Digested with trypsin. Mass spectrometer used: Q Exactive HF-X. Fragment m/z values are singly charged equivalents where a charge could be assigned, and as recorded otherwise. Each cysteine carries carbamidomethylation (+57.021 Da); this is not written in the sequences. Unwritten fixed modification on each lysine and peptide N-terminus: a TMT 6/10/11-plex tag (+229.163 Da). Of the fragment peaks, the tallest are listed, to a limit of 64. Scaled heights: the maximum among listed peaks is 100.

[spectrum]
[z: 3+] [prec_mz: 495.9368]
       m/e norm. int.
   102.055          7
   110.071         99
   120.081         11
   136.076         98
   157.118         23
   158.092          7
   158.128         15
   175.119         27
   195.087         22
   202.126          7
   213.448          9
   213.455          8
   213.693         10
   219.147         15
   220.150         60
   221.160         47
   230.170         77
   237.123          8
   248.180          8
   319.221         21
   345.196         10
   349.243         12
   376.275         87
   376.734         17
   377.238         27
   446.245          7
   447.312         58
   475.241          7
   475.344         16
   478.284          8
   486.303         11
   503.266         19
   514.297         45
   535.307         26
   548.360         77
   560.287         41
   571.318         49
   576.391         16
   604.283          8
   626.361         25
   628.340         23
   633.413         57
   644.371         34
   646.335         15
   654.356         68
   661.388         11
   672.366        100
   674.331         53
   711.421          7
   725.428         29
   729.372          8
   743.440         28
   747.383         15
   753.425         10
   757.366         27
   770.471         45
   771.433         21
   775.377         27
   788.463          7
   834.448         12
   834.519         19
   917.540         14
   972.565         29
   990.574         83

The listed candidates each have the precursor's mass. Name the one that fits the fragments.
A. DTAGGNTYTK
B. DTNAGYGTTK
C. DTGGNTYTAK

Answer: C
b and y ions that find a matching peak: 3 for A, 4 for B and 10 for C.

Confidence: 99%
Peak assignments: 136.08 [immonium Y], 230.17 [cleaved tag], 345.20 [b1], 376.28 [y1], 446.25 [b2], 447.31 [y2], 503.27 [b3], 548.36 [y3], 560.29 [b4], 646.34 [a5], 674.33 [b5], 711.42 [y4], 747.38 [a6], 757.37 [b6-H2O], 775.38 [b6]